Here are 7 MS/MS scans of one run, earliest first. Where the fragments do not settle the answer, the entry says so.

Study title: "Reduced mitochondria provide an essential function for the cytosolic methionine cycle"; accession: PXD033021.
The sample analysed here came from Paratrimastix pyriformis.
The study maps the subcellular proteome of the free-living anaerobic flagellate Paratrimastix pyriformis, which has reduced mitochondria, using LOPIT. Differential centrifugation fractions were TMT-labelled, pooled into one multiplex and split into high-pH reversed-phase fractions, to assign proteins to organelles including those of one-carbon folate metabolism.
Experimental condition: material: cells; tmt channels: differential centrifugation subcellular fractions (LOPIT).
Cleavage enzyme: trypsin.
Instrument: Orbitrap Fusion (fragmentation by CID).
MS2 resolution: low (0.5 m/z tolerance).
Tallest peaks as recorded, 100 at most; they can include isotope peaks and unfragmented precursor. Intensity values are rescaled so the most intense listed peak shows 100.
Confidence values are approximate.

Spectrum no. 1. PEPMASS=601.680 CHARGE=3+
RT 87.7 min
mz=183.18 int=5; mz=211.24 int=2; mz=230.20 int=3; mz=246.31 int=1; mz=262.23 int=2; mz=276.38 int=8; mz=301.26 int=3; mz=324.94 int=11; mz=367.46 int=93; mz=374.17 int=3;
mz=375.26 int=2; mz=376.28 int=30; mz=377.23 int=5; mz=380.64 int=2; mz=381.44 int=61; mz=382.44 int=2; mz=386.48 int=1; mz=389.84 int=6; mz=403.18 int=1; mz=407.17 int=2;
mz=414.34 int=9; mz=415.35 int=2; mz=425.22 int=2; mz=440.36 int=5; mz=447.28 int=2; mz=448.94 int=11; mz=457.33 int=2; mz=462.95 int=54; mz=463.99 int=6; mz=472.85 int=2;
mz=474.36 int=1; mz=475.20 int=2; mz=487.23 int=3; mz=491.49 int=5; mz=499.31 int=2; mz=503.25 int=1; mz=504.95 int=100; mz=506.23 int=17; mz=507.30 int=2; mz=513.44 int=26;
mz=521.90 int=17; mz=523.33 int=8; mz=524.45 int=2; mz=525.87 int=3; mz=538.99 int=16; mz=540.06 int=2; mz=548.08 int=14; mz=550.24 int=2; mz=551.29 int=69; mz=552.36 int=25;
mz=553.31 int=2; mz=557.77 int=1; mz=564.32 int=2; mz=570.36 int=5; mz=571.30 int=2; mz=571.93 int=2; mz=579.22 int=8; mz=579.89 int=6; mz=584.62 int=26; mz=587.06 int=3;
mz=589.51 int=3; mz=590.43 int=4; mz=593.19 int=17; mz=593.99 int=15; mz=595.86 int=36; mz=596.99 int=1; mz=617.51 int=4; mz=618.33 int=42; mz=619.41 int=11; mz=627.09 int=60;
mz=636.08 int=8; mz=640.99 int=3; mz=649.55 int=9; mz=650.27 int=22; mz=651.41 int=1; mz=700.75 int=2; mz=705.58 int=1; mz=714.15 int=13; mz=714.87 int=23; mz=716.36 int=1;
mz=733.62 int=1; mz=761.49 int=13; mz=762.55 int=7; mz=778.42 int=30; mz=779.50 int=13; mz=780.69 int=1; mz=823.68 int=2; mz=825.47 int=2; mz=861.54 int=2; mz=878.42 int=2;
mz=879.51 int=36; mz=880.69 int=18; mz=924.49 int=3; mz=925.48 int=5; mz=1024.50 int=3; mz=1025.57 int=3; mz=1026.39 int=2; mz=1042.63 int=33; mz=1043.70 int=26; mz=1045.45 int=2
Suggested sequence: [+229.1629]-ALHPIYTC[+57.0215]LEK[+229.1629]
P(correct): 99%
Labelled peaks:
276.38,b3 2+
301.26,b1
324.94,b4 2+
376.28,y1
377.23,y1 isotope
381.44,b5 2+
389.84,y4 2+
414.34,b2
415.35,b2 isotope
440.36,y5 2+
462.95,b6 2+
487.23,y2-H2O
513.44,b7 2+
521.90,y6 2+
523.33,a3
551.29,b3
552.36,b3 isotope
593.19,b8 2+
595.86,parent-H2O 3+
618.33,y3
619.41,y3 isotope
627.09,y8 2+
650.27,b9 2+
714.87,b10 2+
761.49,b5
762.55,b5 isotope
778.42,y4
779.50,y4 isotope
879.51,y5
880.69,y5 isotope
924.49,b6
1024.50,y6-H2O
1025.57,b7
1026.39,b7 isotope
1042.63,y6
1043.70,y6 isotope

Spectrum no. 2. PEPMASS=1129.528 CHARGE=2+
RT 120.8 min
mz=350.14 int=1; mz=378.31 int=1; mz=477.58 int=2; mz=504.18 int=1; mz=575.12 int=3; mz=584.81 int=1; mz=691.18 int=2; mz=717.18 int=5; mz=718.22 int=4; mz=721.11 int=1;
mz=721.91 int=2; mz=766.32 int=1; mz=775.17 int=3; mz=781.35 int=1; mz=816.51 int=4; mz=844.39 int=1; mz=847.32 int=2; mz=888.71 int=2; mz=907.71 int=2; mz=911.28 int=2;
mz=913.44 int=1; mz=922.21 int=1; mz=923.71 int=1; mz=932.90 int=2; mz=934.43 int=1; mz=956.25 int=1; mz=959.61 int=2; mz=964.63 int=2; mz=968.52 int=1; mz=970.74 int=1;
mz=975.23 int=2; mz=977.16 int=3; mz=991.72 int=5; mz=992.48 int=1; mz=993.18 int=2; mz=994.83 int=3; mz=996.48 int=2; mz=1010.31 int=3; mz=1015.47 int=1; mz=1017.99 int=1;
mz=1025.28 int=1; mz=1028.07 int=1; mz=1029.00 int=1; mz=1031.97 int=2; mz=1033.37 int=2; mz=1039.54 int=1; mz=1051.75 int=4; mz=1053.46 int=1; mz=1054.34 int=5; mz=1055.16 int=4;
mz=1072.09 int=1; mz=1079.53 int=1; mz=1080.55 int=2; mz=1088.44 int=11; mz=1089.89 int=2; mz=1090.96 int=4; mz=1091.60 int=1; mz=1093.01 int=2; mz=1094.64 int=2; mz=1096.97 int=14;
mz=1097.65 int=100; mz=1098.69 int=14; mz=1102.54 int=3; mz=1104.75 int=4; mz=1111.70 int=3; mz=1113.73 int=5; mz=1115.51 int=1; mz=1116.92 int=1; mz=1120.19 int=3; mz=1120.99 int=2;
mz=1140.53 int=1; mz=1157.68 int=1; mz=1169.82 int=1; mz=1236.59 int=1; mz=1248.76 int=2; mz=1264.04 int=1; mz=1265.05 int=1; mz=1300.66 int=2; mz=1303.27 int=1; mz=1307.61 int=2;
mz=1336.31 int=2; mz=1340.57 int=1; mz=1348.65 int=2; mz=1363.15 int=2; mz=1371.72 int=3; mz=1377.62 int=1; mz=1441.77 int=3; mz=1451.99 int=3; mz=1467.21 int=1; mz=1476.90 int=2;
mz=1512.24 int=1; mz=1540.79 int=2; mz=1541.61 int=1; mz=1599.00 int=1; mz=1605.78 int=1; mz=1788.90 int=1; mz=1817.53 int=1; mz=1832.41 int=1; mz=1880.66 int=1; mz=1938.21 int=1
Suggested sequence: [+229.1629]-FQM[+15.9949]EEEEMAAVAAATGGGGR isolated at M+1
P(correct): 70%
Labelled peaks:
575.12,y7
717.18,y9
816.51,y10
1120.19,parent-H2O 2+
1441.77,b10

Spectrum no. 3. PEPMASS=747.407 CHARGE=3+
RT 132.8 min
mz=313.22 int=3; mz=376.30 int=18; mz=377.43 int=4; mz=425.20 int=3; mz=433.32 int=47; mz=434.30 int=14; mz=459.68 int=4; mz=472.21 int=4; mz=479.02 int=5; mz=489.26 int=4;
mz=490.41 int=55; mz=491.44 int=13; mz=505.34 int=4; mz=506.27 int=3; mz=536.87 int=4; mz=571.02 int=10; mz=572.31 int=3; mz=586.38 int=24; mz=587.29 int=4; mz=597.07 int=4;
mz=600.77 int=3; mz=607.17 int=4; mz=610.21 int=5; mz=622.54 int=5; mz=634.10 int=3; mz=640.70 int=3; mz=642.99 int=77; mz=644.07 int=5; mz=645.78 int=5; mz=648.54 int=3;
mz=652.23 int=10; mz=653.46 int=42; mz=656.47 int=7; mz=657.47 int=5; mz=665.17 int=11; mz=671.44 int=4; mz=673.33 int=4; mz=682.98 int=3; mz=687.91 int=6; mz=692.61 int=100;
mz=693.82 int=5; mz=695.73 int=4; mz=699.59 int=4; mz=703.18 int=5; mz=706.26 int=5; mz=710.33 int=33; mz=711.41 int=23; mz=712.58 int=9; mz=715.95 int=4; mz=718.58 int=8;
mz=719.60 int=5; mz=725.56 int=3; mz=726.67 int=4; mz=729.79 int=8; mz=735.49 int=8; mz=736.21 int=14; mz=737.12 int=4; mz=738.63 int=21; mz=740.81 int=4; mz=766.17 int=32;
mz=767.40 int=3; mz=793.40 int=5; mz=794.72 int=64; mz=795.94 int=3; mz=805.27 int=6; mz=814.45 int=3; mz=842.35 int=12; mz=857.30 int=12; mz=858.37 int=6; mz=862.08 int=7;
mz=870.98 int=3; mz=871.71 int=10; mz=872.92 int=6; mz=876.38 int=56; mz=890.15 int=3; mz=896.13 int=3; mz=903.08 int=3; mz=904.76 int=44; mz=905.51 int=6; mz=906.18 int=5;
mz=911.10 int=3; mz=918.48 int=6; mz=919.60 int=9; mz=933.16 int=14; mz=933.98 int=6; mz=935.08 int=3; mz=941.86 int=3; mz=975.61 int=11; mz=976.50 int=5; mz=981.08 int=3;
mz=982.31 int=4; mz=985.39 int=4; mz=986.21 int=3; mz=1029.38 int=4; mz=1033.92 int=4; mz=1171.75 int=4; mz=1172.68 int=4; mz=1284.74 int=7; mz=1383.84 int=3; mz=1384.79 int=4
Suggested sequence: [+229.1629]-TC[+57.0215]DAQLGPVIVFGYGGK[+229.1629]
P(correct): 99%
Labelled peaks:
376.30,y1
377.43,y1 isotope
433.32,y2
434.30,y2 isotope
490.41,y3
586.38,b9 2+
642.99,b10 2+
653.46,y4
692.61,b11 2+
710.33,y5
718.58,y12 2+
766.17,b12 2+
794.72,b13 2+
805.27,b5
857.30,y6
858.37,y6 isotope
876.38,b14 2+
904.76,b15 2+
918.48,b6
933.16,b16 2+
975.61,b7
976.50,b7 isotope
1171.75,b9
1172.68,b9 isotope
1284.74,b10
1383.84,b11

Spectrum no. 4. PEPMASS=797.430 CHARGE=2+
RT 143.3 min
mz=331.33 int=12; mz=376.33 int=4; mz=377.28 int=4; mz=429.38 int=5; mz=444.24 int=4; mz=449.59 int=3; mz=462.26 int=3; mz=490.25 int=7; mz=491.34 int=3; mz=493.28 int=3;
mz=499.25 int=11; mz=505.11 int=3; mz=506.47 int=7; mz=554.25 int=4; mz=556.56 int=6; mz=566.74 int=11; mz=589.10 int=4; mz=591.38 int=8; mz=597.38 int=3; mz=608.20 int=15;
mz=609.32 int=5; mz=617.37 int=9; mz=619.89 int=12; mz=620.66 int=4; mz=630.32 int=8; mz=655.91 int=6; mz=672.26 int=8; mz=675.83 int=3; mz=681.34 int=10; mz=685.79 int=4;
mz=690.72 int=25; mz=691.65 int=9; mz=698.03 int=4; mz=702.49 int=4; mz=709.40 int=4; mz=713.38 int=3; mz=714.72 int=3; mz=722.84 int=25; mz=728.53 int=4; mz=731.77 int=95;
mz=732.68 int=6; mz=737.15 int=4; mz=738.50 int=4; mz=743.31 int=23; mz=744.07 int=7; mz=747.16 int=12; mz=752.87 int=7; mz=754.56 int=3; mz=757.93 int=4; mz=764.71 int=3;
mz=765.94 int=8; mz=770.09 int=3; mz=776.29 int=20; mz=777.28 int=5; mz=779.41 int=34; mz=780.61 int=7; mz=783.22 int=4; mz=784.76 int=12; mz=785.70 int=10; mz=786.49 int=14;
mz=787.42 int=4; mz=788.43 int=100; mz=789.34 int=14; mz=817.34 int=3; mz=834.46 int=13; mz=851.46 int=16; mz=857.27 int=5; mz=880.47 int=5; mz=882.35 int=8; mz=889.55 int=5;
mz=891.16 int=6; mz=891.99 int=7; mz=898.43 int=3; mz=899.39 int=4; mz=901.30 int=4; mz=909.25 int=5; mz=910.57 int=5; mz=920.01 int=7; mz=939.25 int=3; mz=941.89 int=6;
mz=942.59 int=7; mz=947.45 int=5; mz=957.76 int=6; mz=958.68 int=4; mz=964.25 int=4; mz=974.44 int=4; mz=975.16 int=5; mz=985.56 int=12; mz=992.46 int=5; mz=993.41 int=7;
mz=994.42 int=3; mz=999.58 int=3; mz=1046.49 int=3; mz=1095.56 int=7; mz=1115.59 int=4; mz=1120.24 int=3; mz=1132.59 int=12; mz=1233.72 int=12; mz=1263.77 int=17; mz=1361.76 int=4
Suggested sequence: [+229.1629]-TPAMINQFTQTL
P(correct): 99%
Labelled peaks:
331.33,b1
444.24,y4-H2O
462.26,y4
499.25,b3
591.38,y5-H2O
630.32,b4
743.31,b5
788.43,parent-H2O 2+
834.46,y7-NH3
851.46,y7
985.56,b7
1095.56,y9
1115.59,b8-NH3
1132.59,b8
1233.72,b9
1263.77,y11
1361.76,b10

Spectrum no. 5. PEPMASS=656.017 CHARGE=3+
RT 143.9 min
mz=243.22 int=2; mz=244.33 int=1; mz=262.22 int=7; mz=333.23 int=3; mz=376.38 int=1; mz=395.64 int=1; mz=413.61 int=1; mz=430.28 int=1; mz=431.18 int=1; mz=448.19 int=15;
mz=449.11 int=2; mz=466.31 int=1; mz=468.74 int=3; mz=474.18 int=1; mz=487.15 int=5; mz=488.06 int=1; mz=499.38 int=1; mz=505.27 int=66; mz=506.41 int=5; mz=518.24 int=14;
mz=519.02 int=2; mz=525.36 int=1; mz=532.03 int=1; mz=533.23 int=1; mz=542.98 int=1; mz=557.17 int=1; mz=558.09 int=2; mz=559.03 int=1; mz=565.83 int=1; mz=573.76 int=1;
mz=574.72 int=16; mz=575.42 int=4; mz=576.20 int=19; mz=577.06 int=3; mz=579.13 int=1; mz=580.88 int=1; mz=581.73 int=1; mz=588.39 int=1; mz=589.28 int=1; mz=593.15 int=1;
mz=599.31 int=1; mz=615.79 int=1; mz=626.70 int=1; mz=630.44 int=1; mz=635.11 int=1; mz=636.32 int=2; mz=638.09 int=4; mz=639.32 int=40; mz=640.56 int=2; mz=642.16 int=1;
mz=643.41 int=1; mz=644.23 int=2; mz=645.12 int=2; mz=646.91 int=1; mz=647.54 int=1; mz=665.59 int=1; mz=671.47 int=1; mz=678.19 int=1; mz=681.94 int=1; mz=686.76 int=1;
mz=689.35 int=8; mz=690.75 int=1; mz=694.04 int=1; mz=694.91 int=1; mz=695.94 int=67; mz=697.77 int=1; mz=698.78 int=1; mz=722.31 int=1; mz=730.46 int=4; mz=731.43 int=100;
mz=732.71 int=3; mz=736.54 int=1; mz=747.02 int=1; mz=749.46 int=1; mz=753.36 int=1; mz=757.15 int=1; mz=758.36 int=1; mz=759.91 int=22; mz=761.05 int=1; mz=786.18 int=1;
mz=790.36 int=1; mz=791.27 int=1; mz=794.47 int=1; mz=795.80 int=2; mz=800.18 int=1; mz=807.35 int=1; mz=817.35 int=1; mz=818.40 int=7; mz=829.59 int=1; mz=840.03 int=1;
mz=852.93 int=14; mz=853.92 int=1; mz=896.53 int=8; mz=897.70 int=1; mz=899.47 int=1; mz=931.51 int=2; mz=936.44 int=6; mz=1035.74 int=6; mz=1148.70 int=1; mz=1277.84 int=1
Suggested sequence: [+229.1629]-SGIFPQ[+0.9840]AVSC[+57.0215]SRLASR
P(correct): 85%
Labelled peaks:
262.22,y2
333.23,y3
468.74,y8 2+
518.24,y9 2+
639.32,b10 2+
689.35,y6
731.43,b5
852.93,b14 2+
896.53,b15 2+
936.44,y8

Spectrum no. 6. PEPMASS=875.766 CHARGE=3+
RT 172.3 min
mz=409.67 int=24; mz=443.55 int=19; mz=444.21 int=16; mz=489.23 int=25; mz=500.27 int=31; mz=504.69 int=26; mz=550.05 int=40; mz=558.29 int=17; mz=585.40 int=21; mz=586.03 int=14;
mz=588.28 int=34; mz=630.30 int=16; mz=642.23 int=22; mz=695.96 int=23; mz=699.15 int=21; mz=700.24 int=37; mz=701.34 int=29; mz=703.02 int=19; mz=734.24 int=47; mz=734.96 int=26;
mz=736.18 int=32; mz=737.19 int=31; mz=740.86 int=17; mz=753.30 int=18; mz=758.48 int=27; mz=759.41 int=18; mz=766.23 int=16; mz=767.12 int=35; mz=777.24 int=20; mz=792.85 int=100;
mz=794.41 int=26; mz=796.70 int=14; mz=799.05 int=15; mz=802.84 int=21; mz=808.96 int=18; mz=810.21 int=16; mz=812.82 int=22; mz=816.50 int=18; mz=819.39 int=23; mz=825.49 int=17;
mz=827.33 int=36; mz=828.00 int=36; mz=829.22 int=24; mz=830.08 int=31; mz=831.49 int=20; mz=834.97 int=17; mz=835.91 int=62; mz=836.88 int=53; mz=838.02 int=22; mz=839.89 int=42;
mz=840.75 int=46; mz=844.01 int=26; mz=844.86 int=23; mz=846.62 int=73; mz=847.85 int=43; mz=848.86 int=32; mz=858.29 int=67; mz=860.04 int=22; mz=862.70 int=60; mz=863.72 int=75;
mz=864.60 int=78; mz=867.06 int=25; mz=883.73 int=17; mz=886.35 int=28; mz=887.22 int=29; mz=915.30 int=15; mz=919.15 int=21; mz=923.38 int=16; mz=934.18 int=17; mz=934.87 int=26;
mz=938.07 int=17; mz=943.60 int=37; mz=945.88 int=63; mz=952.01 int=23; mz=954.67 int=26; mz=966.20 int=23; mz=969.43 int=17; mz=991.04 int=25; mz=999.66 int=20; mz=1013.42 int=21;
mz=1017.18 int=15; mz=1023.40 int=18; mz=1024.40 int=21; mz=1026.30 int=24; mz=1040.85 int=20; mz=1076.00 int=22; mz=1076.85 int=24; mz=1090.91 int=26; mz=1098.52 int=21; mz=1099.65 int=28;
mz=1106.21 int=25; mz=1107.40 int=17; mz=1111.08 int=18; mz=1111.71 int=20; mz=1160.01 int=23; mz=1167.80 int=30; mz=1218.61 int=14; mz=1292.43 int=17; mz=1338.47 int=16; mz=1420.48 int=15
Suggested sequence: [+229.1629]-GSDVIGAGLVANDWSAFC[+57.0215]GLNTTA
P(correct): 90%
Labelled peaks:
489.23,b3
558.29,y6-H2O
588.28,b4
700.24,b13 2+
736.18,y7
758.48,b6
792.85,b14 2+
886.35,b8
945.88,b17 2+
999.66,b9
1024.40,y10-NH3
1098.52,b10
1167.80,b21 2+

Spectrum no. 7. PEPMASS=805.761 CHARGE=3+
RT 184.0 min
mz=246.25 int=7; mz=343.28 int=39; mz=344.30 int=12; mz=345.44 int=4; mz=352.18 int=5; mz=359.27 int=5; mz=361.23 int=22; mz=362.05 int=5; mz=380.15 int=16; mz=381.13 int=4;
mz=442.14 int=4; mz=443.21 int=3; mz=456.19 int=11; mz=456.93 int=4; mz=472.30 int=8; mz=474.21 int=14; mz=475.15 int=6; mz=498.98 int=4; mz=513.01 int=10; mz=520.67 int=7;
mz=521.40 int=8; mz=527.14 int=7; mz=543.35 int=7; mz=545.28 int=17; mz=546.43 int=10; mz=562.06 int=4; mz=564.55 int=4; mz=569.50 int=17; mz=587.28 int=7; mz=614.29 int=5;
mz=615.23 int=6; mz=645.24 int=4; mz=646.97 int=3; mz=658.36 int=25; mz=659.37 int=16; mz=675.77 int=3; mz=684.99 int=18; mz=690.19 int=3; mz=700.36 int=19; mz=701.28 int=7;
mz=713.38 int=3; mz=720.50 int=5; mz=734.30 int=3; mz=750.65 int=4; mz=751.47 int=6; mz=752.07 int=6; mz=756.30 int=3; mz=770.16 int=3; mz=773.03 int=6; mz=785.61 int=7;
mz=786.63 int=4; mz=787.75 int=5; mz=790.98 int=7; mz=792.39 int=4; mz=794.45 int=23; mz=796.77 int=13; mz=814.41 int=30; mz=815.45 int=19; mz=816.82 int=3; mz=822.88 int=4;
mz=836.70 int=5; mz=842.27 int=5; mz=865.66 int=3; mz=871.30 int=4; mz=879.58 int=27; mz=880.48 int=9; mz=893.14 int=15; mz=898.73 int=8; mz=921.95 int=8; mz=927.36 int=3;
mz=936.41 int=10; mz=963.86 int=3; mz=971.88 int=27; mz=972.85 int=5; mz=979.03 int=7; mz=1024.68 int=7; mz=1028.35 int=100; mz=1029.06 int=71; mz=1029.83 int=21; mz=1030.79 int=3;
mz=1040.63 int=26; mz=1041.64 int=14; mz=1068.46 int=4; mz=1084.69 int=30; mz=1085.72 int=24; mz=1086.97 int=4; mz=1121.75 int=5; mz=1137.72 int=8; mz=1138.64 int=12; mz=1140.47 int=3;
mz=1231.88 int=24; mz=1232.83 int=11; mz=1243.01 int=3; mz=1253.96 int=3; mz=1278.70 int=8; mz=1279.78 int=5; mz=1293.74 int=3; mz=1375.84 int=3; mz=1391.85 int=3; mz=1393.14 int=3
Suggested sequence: [+229.1629]-ELDINPLLC[+47.9847]SPDGILALDAR
P(correct): 90%
Labelled peaks:
246.25,y2
359.27,b1
361.23,y3
362.05,y3 isotope
456.19,y4-H2O or b6 2+
472.30,b2
474.21,y4
513.01,b7 2+
545.28,y5
569.50,b8 2+
587.28,b3
658.36,y6
700.36,b4
701.28,b4 isotope
794.45,b12 2+
814.41,b5
815.45,b5 isotope
822.88,b13 2+
879.58,b14 2+
936.41,b15 2+
1024.68,b7
1028.35,b17 2+
1029.06,y19 2+
1040.63,y10
1041.64,y10 isotope
1137.72,b8
1278.70,y12
1279.78,y12 isotope